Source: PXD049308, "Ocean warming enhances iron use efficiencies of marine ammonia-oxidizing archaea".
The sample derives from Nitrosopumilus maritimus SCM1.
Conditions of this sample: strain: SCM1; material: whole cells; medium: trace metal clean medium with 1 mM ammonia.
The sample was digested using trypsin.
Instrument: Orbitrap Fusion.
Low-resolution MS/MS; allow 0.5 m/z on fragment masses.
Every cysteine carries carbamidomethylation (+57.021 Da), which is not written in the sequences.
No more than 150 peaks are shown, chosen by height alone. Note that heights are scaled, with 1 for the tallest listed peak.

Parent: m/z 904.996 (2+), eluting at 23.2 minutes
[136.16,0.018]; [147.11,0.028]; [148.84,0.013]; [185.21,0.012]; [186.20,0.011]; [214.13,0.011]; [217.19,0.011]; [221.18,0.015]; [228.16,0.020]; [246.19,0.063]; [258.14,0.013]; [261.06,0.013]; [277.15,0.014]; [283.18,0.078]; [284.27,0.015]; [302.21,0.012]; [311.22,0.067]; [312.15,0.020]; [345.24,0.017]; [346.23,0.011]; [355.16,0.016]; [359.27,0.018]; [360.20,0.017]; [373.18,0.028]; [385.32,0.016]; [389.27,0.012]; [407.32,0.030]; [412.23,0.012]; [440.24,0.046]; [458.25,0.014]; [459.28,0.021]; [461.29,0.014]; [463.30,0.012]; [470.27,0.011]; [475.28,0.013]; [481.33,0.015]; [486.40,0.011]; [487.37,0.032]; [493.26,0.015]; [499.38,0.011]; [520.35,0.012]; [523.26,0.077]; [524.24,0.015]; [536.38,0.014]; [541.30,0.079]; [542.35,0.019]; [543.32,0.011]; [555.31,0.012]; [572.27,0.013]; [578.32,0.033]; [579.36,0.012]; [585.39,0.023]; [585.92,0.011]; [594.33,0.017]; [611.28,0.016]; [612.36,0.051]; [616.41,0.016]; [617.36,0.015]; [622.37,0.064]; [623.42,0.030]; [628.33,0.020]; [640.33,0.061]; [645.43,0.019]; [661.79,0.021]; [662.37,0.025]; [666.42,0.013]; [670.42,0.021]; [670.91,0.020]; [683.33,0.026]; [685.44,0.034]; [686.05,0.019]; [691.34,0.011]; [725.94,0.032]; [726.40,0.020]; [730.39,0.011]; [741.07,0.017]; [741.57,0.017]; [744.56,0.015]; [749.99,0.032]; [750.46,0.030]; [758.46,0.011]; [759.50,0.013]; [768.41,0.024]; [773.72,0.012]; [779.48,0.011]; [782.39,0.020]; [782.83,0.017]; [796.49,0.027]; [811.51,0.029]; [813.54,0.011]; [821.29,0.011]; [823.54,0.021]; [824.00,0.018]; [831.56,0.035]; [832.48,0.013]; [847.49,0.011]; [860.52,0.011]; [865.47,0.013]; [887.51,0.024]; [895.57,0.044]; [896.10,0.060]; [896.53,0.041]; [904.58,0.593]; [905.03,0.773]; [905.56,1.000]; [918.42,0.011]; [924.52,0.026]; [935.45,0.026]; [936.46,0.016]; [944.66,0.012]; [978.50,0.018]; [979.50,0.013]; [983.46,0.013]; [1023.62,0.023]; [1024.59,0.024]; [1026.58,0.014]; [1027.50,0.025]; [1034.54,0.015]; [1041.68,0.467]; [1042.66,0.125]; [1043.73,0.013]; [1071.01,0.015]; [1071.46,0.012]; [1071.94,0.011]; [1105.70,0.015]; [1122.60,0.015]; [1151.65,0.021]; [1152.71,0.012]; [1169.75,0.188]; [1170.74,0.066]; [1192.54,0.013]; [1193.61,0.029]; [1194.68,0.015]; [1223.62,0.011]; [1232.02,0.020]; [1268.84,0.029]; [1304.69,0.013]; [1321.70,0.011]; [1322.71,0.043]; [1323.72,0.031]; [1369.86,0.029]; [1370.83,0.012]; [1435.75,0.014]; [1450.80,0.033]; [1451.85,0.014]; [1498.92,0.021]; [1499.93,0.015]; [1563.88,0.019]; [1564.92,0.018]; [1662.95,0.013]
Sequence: YFETVKPISQEQIVK [99%]
Calculated mass: 1807.9720 Da | Share of listed intensity explained: 36% | Bond coverage: 13 of 14 | Protein: Polysaccharide biosynthesis protein CapD (Nmar_0117, A9A156) | Residues: 315-329 | Taxon: Nitrosopumilus maritimus | Observed mass: 1807.977 Da | Order not fixed by the main ion series: Y1-F2
Matched peaks: 147.11 y1+ | 246.19 y2+ | 283.18 a2+ | 311.22 b2+ | 359.27 y3+ | 412.23 a3+ | 440.24 b3+ | 487.37 y4+ | 523.26 b4-H2O+ | 524.24 b4-H2O+ isotope | 541.30 b4+ | 542.35 b4+ isotope | 612.36 a5+ | 616.41 y5+ | 622.37 b5-H2O+ | 623.42 b5-H2O+ isotope | 640.33 b5+ | 744.56 y6+ | 750.46 b6-H2O+ | 768.41 b6+ | 813.54 y7-H2O+ | 831.56 y7+ | 832.48 y7+ isotope | 847.49 b7-H2O+ | 865.47 b7+ | 896.10 precursor-H2O++ | 944.66 y8+ | 978.50 b8+ | 979.50 b8+ isotope | 1023.62 y9-H2O+ | 1024.59 y9-NH3+ | 1041.68 y9+ | 1042.66 y9+ isotope | 1169.75 y10+ | 1170.74 y10+ isotope | 1193.61 b10+ | 1194.68 b10+ isotope | 1268.84 y11+ | 1304.69 b11-H2O+ | 1322.71 b11+ | 1323.72 b11+ isotope | 1369.86 y12+ | 1370.83 y12+ isotope | 1450.80 b12+ | 1451.85 b12+ isotope | 1498.92 y13+ | 1499.93 y13+ isotope | 1563.88 b13+ | 1564.92 b13+ isotope | 1662.95 b14+